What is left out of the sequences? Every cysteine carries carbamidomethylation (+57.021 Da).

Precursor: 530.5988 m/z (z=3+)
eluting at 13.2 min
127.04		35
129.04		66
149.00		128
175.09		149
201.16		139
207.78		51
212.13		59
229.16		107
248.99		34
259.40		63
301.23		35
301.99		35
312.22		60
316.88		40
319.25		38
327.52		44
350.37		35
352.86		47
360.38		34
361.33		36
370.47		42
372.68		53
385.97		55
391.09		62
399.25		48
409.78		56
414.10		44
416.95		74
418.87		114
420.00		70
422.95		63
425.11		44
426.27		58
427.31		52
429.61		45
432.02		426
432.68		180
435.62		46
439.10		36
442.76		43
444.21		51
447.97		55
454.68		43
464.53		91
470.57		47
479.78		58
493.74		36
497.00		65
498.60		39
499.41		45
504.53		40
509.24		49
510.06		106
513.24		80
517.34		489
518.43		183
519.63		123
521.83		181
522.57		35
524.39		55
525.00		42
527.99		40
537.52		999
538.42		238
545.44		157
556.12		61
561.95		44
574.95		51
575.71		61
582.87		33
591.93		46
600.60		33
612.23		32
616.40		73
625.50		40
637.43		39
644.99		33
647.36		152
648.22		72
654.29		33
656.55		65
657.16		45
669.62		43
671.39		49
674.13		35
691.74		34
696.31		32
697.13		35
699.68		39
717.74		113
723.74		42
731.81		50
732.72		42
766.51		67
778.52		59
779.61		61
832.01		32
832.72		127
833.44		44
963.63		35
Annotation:
  175.09 y1 +R
  517.34 y5
  717.74 y13++
  654.29 b5
  537.52 b9++
Best hit: RREIVCSGDPASSR 99%
Modifications: only the fixed ones
Calculated monoisotopic mass: 1588.7740 Da
Bond coverage: 4 of 13
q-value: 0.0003

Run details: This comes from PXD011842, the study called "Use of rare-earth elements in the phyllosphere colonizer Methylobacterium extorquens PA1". Derived from Methylorubrum extorquens PA1. Recorded for this sample: strain: PA1; material: bacterial cells. The enzyme used for digestion was trypsin. Mass spectrometer: Orbitrap Fusion. Fragmentation method: HCD. Fragments were measured at unit resolution, so match them within 0.5 m/z.